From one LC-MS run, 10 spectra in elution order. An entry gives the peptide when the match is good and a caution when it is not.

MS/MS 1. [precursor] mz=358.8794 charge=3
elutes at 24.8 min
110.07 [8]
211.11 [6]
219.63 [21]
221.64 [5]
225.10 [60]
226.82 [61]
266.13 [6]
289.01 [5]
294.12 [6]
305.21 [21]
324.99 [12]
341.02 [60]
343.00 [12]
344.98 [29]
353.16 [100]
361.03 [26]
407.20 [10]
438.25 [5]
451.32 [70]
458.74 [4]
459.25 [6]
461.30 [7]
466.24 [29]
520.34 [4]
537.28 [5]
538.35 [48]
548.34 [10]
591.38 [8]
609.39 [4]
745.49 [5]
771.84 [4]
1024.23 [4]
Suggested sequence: SHQLASK[+304.2071]
Match confidence: high, 99%
Modified residues: a TMTpro tag on K7 | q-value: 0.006 | Source protein: Acetyl-CoA acyltransferase (Bd1835, Q6MM13) | Protein's organism: Bdellovibrio bacteriovorus | Residues the ladder does not order: S1-H2
Fragment assignments: 110.07 is H immonium | 225.10 is b2 | 266.13 is internal HQ | 305.21 is intact tag | 353.16 is b3 | 438.25 is a4 | 451.32 is y1 | 466.24 is b4 | 520.34 is y2-H2O | 537.28 is b5 | 538.35 is y2 | 591.38 is y3-H2O | 609.39 is y3

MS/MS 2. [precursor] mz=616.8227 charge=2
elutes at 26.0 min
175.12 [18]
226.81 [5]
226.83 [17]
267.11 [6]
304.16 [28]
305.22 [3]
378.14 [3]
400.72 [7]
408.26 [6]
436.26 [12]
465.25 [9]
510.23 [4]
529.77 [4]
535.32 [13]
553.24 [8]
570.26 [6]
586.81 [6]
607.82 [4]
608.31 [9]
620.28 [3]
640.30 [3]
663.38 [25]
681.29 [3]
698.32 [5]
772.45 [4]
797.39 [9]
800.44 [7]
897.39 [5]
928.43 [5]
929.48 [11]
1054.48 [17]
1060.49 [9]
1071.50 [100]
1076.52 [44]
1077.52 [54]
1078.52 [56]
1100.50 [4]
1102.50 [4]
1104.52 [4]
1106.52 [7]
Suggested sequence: [+304.2071]-MVQHEER
Match confidence: high, 99%
Modified residues: a TMTpro tag on the N-terminus | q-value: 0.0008 | Residues the ladder does not order: none
Fragment assignments: 175.12 is y1 | 304.16 is y2 | 305.22 is intact tag | 400.72 is b4++ | 408.26 is a1 | 436.26 is b1 | 465.25 is b5++ | 529.77 is b6++ | 535.32 is b2 | 553.24 is y4-NH3 | 570.26 is y4 | 607.82 is p-H2O++ | 608.31 is p-NH3++ | 663.38 is b3 | 681.29 is y5-NH3 | 698.32 is y5 | 772.45 is a4 | 797.39 is y6 | 800.44 is b4 | 929.48 is b5

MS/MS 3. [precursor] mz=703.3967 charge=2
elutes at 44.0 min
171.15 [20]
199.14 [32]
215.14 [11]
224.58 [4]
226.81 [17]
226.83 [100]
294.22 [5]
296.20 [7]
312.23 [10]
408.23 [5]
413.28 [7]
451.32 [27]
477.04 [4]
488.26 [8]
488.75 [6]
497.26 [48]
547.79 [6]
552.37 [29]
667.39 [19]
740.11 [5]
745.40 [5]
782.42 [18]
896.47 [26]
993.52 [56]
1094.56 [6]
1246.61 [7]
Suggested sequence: VVLTPNDDTK[+304.2071]
Match confidence: high, 99%
Modified residues: a TMTpro tag on K10 | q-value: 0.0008 | Source protein: Large ribosomal subunit protein uL6 (rplF, Q6MJ27) | Protein's organism: Bdellovibrio bacteriovorus | Residues the ladder does not order: none
Fragment assignments: 171.15 is a2 | 199.14 is b2 | 215.14 is internal LT | 294.22 is b3-H2O | 312.23 is b3 | 413.28 is b4 | 451.32 is y1 | 488.26 is y6-H2O++ | 488.75 is y6-NH3++ | 497.26 is y6++ | 547.79 is y7++ | 552.37 is y2 | 667.39 is y3 | 782.42 is y4 | 896.47 is y5 | 993.52 is y6 | 1094.56 is y7

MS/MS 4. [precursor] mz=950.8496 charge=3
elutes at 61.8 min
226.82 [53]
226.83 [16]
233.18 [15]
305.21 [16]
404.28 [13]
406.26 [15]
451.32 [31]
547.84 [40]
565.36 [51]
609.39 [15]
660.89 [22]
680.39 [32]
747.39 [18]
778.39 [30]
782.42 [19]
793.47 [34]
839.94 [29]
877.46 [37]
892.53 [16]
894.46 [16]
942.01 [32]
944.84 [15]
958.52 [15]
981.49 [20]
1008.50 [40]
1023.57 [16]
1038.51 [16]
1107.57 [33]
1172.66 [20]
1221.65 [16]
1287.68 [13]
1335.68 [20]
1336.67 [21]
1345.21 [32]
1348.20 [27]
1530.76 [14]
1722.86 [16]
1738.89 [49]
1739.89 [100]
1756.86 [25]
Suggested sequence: [+304.2071]-VK[+304.2071]EEPEAGDDITSQEVVLGAR
Match confidence: fairly high, 90%
Modified residues: a TMTpro tag on the N-terminus and a TMTpro tag on K2 | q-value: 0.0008 | Source protein: Porin (Bd0459, Q6MQK7) | Protein's organism: Bdellovibrio bacteriovorus | Residues the ladder does not order: K2-E4, P5-E6, A7-D9, I11-T12, S13-R21
Fragment assignments: 305.21 is intact tag | 404.28 is b1 | 547.84 is b4++ | 660.89 is b6++ | 782.42 is b9++ | 839.94 is b10++ | 944.84 is p-H2O+++ | 958.52 is y9 | 1172.66 is y11 | 1287.68 is y12 | 1530.76 is y15 | 1756.86 is y17

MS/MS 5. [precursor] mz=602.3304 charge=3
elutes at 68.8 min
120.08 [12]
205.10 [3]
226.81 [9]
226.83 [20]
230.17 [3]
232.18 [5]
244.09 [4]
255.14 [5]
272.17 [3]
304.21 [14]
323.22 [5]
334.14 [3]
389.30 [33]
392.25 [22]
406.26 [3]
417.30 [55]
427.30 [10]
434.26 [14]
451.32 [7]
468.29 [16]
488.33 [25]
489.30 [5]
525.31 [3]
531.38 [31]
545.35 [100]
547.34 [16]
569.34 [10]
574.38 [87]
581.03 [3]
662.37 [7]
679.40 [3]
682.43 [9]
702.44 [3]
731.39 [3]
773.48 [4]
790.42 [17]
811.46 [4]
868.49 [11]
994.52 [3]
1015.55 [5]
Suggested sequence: [+304.2071]-EIN[+0.9840]QFGEITPVPR
Match confidence: fairly high, 95%
Modified residues: a TMTpro tag on the N-terminus and deamidation on N3 | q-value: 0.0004 | Residues the ladder does not order: P10-V11, P12-R13
Fragment assignments: 120.08 is F immonium | 255.14 is y2-NH3 | 272.17 is y2 | 334.14 is internal FGE | 406.26 is a1 | 434.26 is b1 | 468.29 is y4 | 547.34 is b2 | 569.34 is y5 | 662.37 is b3 | 682.43 is y6 | 790.42 is b4 | 811.46 is y7 | 868.49 is y8 | 994.52 is b6 | 1015.55 is y9

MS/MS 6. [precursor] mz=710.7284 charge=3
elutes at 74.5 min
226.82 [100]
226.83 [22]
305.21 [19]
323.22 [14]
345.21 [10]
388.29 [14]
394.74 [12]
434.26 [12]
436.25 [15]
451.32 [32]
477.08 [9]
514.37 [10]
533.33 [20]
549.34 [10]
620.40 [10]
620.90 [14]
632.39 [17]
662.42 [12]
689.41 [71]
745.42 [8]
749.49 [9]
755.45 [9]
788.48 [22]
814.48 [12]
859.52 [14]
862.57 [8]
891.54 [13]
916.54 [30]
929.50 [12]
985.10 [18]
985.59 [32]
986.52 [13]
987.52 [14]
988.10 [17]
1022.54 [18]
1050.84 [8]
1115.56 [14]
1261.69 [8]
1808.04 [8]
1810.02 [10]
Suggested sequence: [+304.2071]-EVVGVAGVEGN[+0.9840]GQDILIR
Match confidence: high, 98%
Modified residues: a TMTpro tag on the N-terminus and deamidation on N11 | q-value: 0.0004 | Source protein: Sugar ABC transporter, ATP-binding protein (rbsA, Q6MQM1) | Protein's organism: Bdellovibrio bacteriovorus | Residues the ladder does not order: G12-D14, I15-R18
Fragment assignments: 305.21 is intact tag | 434.26 is b1 | 514.37 is y4 | 533.33 is b2 | 632.39 is b3 | 689.41 is b4 | 788.48 is b5 | 814.48 is y7 | 859.52 is b6 | 916.54 is b7 | 929.50 is y8 | 986.52 is y9 | 987.52 is y9 M+1 | 1115.56 is y10

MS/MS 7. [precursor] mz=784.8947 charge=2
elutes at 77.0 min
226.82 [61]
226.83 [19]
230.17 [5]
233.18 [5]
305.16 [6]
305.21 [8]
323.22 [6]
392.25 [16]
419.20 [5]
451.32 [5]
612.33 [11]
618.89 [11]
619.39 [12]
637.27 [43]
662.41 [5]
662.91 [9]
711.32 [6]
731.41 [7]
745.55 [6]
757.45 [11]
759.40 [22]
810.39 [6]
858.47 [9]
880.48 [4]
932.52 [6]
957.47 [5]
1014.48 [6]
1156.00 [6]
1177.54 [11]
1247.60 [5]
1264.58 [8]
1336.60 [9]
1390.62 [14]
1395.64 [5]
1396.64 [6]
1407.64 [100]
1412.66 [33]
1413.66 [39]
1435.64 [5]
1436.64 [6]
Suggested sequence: [+304.2071]-SYGFVGW[+31.9898]NFR
Match confidence: fairly high, 90%
Modified residues: a TMTpro tag on the N-terminus and dioxidation on W7 | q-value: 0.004 | Source protein: ABC-type Dipeptide transport protein, periplasmic (dppA, Q6MQU9) | Protein's organism: Bdellovibrio bacteriovorus | Residues the ladder does not order: G6-N8, F9-R10
Fragment assignments: 305.16 is y2-NH3 | 305.21 is intact tag | 392.25 is b1 | 419.20 is y3-NH3 | 612.33 is b3 | 637.27 is y4-NH3 | 711.32 is y5 | 731.41 is a4 | 759.40 is b4 | 810.39 is y6 | 858.47 is b5 | 957.47 is y7 | 1014.48 is y8 | 1177.54 is y9 | 1247.60 is b8

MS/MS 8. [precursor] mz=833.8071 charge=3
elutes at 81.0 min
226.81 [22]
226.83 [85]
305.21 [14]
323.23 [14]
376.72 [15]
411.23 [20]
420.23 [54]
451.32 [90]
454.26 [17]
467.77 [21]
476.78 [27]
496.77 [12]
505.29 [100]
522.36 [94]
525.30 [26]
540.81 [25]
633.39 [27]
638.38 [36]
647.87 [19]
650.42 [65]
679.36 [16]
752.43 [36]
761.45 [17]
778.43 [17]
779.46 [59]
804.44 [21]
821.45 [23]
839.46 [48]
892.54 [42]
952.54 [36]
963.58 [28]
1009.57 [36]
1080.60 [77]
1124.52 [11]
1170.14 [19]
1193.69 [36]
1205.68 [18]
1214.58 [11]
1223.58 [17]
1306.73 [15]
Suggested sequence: [+304.2071]-GYINSLGALTGGQALQ[+0.9840]QAK[+304.2071]
Match confidence: high, 99%
Modified residues: a TMTpro tag on the N-terminus, deamidation on Q16 and a TMTpro tag on K19 | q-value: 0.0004 | Residues the ladder does not order: G1-Y2, G11-Q13
Fragment assignments: 305.21 is intact tag | 451.32 is y1 | 522.36 is y2 | 525.30 is b2 | 633.39 is y3-NH3 | 638.38 is b3 | 650.42 is y3 | 752.43 is b4 | 761.45 is y4-H2O | 779.46 is y4 | 821.45 is b5-H2O | 839.46 is b5 | 892.54 is y5 | 952.54 is b6 | 963.58 is y6 | 1009.57 is b7 | 1080.60 is b8 | 1193.69 is b9 | 1205.68 is y9 | 1306.73 is y10

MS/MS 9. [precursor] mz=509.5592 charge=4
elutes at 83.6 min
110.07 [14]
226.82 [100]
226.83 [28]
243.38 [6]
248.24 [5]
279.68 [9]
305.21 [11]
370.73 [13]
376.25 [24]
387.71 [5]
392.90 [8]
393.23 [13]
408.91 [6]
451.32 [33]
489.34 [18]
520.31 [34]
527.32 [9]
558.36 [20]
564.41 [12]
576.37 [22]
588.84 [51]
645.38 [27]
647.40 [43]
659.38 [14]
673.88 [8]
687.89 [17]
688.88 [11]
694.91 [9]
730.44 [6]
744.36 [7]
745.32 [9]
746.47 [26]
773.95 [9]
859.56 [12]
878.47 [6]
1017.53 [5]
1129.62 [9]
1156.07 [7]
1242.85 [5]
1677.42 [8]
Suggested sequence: [+304.2071]-AISAVIHGLEGPIK[+304.2071] with a sodium ion in place of a proton (+21.982 Da); the site is not settled
Match confidence: fairly high, 90%
Source protein: Copper-containing nitrite reductase (Bd2608, Q6MK08) | Protein's organism: Bdellovibrio bacteriovorus
Fragment assignments: 110.07 is H immonium | 305.21 is intact tag | 376.25 is b1 | 392.90 is y8+++ | 451.32 is y1 | 489.34 is b2 | 520.31 is y7++ | 527.32 is b8++ | 558.36 is b3-H2O | 564.41 is y2 | 576.37 is b3 | 588.84 is y8++ | 645.38 is y9++ | 647.40 is b4 | 659.38 is b10++ | 687.89 is b11++ | 694.91 is y10++ | 730.44 is y11++ | 746.47 is b5 | 773.95 is y12++ | 859.56 is b6

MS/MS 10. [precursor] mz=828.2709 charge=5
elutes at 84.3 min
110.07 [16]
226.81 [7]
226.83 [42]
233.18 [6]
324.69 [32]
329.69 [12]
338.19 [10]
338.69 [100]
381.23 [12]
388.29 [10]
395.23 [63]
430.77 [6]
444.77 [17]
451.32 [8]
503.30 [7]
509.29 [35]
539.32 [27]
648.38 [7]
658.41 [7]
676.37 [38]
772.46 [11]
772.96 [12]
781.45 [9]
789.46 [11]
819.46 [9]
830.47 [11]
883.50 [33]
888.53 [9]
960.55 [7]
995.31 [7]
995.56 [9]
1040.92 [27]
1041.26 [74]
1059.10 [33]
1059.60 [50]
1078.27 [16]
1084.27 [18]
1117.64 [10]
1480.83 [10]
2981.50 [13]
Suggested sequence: [+304.2071]-FSHLVEPGLNW[+3.9949]K[+304.2071]PTFIDEVK[+304.2071]PVNVEAVR
Match confidence: very low, 35%
Fragment assignments: 110.07 is H immonium | 329.69 is b3-H2O++ | 338.69 is b3++ | 395.23 is b4++ | 444.77 is b5++ | 509.29 is b6++ | 539.32 is b2 | 648.38 is a3 | 658.41 is y9++ | 676.37 is b3 | 772.46 is y11++ | 772.96 is y11++ M+1 | 789.46 is b4 | 883.50 is y8 | 888.53 is b5 | 1040.92 is y22+++ | 1041.26 is y22+++ M+1 | 1059.10 is y16++ | 1059.60 is b13++

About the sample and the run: Proteins were proteolysed with trypsin. Source instrument: Orbitrap Fusion Lumos.